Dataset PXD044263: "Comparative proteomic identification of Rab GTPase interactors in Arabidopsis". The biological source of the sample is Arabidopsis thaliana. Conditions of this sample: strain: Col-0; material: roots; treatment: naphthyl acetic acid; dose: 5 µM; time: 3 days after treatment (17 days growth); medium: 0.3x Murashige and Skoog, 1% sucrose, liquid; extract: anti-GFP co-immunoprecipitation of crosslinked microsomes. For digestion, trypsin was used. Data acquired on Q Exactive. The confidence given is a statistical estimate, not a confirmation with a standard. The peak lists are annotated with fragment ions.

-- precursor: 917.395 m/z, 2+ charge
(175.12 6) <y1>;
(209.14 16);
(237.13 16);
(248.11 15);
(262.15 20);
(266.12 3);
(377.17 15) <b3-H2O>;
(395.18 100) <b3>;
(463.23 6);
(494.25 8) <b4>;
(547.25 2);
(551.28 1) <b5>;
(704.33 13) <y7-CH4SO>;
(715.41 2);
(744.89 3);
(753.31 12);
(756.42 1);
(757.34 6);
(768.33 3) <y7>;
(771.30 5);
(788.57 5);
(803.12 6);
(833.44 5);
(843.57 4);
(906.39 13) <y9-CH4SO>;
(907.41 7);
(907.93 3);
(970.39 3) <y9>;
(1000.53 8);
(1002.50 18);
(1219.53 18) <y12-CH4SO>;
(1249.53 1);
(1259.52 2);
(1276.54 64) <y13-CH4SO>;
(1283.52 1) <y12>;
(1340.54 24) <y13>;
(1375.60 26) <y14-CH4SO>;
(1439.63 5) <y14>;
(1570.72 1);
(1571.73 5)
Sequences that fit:
1. AWHVGPTDSDNTM(ox)SSGR	very likely, 90%
PTMs: oxidation on M13
Calculated monoisotopic mass: 1832.7748 Da
Cleavages seen: 6 of 16
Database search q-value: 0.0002
Measured neutral mass: 1832.775 Da
Residues the ladder does not order: A1-H3, P6-D8, S9-D10, N11-G16